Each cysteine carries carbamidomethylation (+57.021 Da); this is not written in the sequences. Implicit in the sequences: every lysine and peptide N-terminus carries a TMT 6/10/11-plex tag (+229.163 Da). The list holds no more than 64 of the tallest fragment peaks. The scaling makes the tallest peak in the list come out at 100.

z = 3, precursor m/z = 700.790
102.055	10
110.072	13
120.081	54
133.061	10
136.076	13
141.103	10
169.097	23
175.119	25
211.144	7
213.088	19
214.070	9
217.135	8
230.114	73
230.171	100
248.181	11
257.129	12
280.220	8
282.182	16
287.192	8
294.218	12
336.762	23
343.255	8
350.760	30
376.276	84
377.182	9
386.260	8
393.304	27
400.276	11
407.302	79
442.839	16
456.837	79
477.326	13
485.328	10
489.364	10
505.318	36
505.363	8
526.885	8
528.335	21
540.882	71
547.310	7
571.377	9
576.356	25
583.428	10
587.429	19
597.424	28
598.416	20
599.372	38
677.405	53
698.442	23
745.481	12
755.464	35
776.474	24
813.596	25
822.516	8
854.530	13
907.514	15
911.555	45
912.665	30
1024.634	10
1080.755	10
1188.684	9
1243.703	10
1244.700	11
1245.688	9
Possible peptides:
#1 KILVPALMVTAEK: confident
Formula: C89[13C]12H177N18[15N]3O23S
Intensity explained: 54%
Bond coverage: 12 of 12
Protein: Bifunctional epoxide hydrolase 2 (Ephx2, P34914)
Position in protein: 482-494
Residues whose order the peaks leave open: none
Ion assignments: 376.28 (y1), 505.32 (y2), 576.36 (y3), 677.41 (y4), 776.47 (y5), 907.51 (y6), 1188.68 (y9), 587.43 (b1), 294.22 (b1(2+)), 350.76 (b2(2+)), 813.60 (b3), 407.30 (b3(2+)), 912.67 (b4), 456.84 (b4(2+)), 505.36 (b5(2+)), 1080.76 (b6), 540.88 (b6(2+)), 597.42 (b7(2+)), 854.53 (b12-NH3(2+)), 141.10 (internal-PA-CO), 169.10 (internal-PA), 282.18 (internal-PAL), 102.06 (imm. E), 230.17 (whole tag)

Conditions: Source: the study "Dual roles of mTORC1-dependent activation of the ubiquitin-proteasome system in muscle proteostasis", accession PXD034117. Sample: Mus musculus. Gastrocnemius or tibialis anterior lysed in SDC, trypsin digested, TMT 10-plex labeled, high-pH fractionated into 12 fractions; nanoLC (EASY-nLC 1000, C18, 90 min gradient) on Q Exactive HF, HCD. Recorded for this sample: material: skeletal muscle. Proteins were proteolysed with trypsin. Acquisition instrument: Q Exactive HF.